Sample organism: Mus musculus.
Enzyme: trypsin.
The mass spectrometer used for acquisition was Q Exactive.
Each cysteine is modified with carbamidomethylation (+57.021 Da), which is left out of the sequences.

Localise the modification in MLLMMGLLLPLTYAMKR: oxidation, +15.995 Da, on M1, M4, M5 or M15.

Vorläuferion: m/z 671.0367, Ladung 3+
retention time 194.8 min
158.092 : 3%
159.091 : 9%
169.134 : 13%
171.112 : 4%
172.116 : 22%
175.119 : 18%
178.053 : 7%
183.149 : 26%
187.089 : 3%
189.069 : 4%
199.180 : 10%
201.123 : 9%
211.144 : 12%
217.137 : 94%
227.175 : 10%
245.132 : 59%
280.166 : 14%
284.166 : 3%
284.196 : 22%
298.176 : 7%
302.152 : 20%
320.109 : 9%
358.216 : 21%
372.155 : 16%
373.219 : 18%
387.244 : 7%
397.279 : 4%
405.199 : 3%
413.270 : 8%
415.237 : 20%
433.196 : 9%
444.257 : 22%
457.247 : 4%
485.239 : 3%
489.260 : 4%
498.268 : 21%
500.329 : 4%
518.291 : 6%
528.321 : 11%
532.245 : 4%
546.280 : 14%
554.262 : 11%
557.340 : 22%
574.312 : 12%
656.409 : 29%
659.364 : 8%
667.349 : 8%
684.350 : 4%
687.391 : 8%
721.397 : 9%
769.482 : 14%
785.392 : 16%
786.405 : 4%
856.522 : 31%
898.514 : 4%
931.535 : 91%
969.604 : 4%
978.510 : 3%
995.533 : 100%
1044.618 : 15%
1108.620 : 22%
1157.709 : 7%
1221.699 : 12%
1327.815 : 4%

Putting the modification on M15 matches y_8++ at 498.268, y_8 at 995.533 and y_9 at 1108.620; putting it on M5 does not. The modification must be on M15, not on M4, to fit y_8++ at 498.268, y_8 at 995.533 and y_9 at 1108.620. The site that agrees with b_2 at 245.132, y_8 at 995.533 and y_9 at 1108.620 is M15 and not M1. site: M15 | peptide: MLLMMGLLLPLTYAM(+15.99)KR.

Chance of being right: 99%
Peaks accounted for:
y_8: 995.533
a_2: 217.137
y_16-H2O++: 931.535
b_2: 245.132
int LP-CO: 183.149
int GLL: 284.196
y_9: 1108.620
b_3: 358.216
y_8++: 498.268
int MGLL: 415.237
int MGL: 302.152
y_1: 175.119
y_6: 785.392
y_9-CH4SO: 1044.618
int LP: 211.144
y_10: 1221.699
int LL: 227.175
int LL-CO: 199.180
y_6-CH4SO: 721.397
int MMG: 320.109
int LMMG: 433.196
y_10-CH4SO: 1157.709
y_5: 684.350
b_4: 489.260
int GL: 171.112
int MG: 189.069
y_12-CH4SO: 1327.815
int GLLL: 397.279
y_8-NH3: 978.510
y_1-NH3: 158.092